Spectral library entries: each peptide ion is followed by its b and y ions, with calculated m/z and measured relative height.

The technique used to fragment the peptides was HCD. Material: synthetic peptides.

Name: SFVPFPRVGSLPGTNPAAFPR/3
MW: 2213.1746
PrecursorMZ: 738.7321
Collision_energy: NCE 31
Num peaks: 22
175.119 3 y(1)
235.108 45 b(2)
272.172 3 y(2)
329.687 8 y(6) 2+
334.176 6 b(3)
386.709 1 y(7) 2+
419.240 3 y(3)
490.277 5 y(4)
514.270 11 y(10) 2+
561.314 4 y(5)
658.367 25 y(6)
772.410 5 y(7)
818.950 9 y(16) 2+
873.458 2 y(8)
892.484 3 y(17) 2+
898.478 1 b(18) 2+
930.479 4 y(9)
941.010 100 y(18) 2+
990.544 5 y(19) 2+
1027.532 9 y(10)
1074.573 1 b(10)
1187.657 6 b(11)

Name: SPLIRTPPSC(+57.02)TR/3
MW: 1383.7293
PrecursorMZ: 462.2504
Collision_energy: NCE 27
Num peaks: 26
175.119 1 y(1)
185.092 12 b(2)
218.602 1 y(3) 2+
276.167 1 y(2)
284.184 2 b(5) 2+
298.176 4 b(3)
310.645 1 y(5) 2+
334.708 5 b(6) 2+
359.171 11 y(6) 2+
383.235 2 b(7) 2+
409.695 1 y(7) 2+
411.260 1 b(4)
431.761 1 b(8) 2+
436.197 3 y(3)
475.277 1 b(9) 2+
487.745 11 y(8) 2+
523.229 8 y(4)
544.287 45 y(9) 2+
567.361 1 b(5)
600.830 100 y(10) 2+
605.816 2 b(11) 2+
620.282 19 y(5)
649.356 17 y(11) 2+
668.409 7 b(6)
717.335 5 y(6)
818.383 2 y(7)

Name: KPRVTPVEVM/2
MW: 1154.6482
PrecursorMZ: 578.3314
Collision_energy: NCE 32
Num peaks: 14
150.058 30 y(1)
249.127 22 y(2)
340.216 8 b(6) 2+
382.256 1 b(3)
389.750 18 b(7) 2+
454.272 68 b(8) 2+
503.806 30 b(9) 2+
514.284 2 y(9) 2+
574.291 3 y(5)
582.372 8 b(5)
778.493 27 b(7)
907.536 100 b(8)
1006.604 12 b(9)
1027.560 4 y(9)

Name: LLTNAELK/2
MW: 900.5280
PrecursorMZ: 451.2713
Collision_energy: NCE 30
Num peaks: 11
147.113 25 y(1)
227.175 22 b(2)
260.197 17 y(2)
338.187 4 y(6) 2+
389.239 3 y(3)
394.729 3 y(7) 2+
442.266 12 b(4)
460.277 5 y(4)
574.320 14 y(5)
675.367 100 y(6)
788.451 27 y(7)

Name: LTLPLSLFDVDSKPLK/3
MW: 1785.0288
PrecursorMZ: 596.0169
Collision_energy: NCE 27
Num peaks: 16
147.113 2 y(1)
215.139 19 b(2)
357.250 6 y(3)
393.740 2 y(7) 2+
524.787 2 y(9) 2+
572.377 5 y(5)
624.845 7 y(11) 2+
681.387 6 y(12) 2+
687.404 5 y(6)
729.914 100 y(13) 2+
786.456 44 y(14) 2+
836.980 11 y(15) 2+
901.499 5 y(8)
1048.567 6 y(9)
1161.651 2 y(10)
1248.683 5 y(11)

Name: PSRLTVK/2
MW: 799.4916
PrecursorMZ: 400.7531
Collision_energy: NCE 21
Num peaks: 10
147.113 90 y(1)
246.181 11 y(2)
278.166 3 b(5) 2+
327.700 9 b(6) 2+
341.193 3 b(3)
460.313 3 y(4)
555.325 21 b(5)
616.414 6 y(5)
654.393 100 b(6)
703.446 14 y(6)

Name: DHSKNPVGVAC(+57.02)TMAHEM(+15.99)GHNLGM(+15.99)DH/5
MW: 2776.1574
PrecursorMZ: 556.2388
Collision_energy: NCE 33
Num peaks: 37
127.050 1 b(2) 2+
156.077 100 y(1)
253.093 45 b(2)
271.104 10 y(2)
291.635 4 b(5) 2+
294.626 1 y(5) 2+
312.163 3 b(9) 3+
340.125 4 b(3)
340.162 18 b(6) 2+
389.696 11 b(7) 2+
418.139 2 y(3)
418.206 3 b(8) 2+
420.177 3 y(7) 2+
448.688 1 y(8) 2+
467.741 3 b(9) 2+
468.220 8 b(4)
475.161 16 y(4)
503.259 2 b(10) 2+
522.205 1 y(9) 2+
538.215 2 y(14) 3+
582.263 14 b(5)
583.275 5 b(11) 2+
586.727 2 y(10) 2+
588.245 9 y(5)
591.558 7 y(15) 3+
615.237 10 y(16) 3+
646.947 1 b(18) 3+
648.260 2 y(17) 3+
655.256 5 y(11) 2+
667.267 3 y(18) 3+
690.775 3 y(12) 2+
702.288 5 y(6)
756.295 4 y(13) 2+
806.819 7 y(14) 2+
886.834 5 y(15) 2+
922.353 6 y(16) 2+
1000.398 1 y(18) 2+

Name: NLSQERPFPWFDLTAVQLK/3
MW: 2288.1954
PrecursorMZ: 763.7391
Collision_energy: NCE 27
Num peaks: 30
147.113 3 y(1)
228.134 31 b(2)
260.197 3 y(2)
315.166 3 b(3)
388.255 8 y(3)
486.749 4 b(8) 2+
487.324 6 y(4)
535.275 9 b(9) 2+
558.361 10 y(5)
572.267 2 b(5)
628.315 8 b(10) 2+
659.409 23 y(6)
701.849 5 b(11) 2+
728.369 6 b(6)
759.362 6 b(12) 2+
772.493 13 y(7)
815.904 3 b(13) 2+
859.475 5 y(14) 2+
887.520 28 y(8)
901.947 2 b(15) 2+
923.996 9 y(15) 2+
972.490 22 b(8)
988.025 19 y(16) 2+
1015.510 2 b(17) 2+
1031.542 100 y(17) 2+
1034.588 23 y(9)
1220.667 6 y(10)
1255.622 8 b(10)
1317.720 4 y(11)
1561.841 2 y(13)

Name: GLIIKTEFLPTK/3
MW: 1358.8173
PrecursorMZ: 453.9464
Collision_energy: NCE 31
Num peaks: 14
147.113 40 y(1)
171.113 57 b(2)
248.160 9 y(2)
284.197 15 b(3)
345.213 100 y(3)
458.297 17 y(4)
482.279 91 y(8) 2+
538.821 47 y(9) 2+
595.363 55 y(10) 2+
605.366 15 y(5)
734.408 21 y(6)
835.456 81 y(7)
963.551 55 y(8)
1076.635 9 y(9)